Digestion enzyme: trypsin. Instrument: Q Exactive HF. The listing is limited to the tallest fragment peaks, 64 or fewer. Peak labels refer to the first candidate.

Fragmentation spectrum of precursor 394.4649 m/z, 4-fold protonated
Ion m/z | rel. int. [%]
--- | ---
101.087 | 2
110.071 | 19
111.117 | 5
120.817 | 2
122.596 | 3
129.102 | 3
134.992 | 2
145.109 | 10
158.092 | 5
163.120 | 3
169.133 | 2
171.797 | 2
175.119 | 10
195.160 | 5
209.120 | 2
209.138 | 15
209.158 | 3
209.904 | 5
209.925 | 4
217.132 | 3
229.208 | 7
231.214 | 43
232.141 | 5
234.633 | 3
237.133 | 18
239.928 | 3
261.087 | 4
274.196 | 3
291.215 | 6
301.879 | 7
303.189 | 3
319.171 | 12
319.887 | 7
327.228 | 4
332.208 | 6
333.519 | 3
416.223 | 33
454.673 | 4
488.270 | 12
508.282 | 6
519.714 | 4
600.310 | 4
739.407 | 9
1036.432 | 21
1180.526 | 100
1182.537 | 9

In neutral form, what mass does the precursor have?
1573.830 Da, found by subtracting 1.00728 from the m/z and multiplying the difference by 4.

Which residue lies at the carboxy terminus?
The residue is arginine (R).

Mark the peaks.
y1 at 175.119 | y2 at 232.141 | y3 at 319.171 | y4 at 416.223 | y6 at 600.310 | b2 at 237.133 | b5 at 508.282 | b9²⁺ at 488.270 | y1-NH3 at 158.092 | b3-H2O at 332.208 | b4-H2O²⁺ at 217.132 | a2 at 209.138 | Imm-H at 110.071

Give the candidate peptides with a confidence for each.
HVITGPVRDPSPSGR [confident]

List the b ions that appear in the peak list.
b2, b5 and b9.

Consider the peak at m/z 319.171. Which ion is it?
m/z 319.171 is identified as y3, representing the last 3 residues (SGR), charge 1+.

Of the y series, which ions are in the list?
y1, y2, y3, y4 and y6.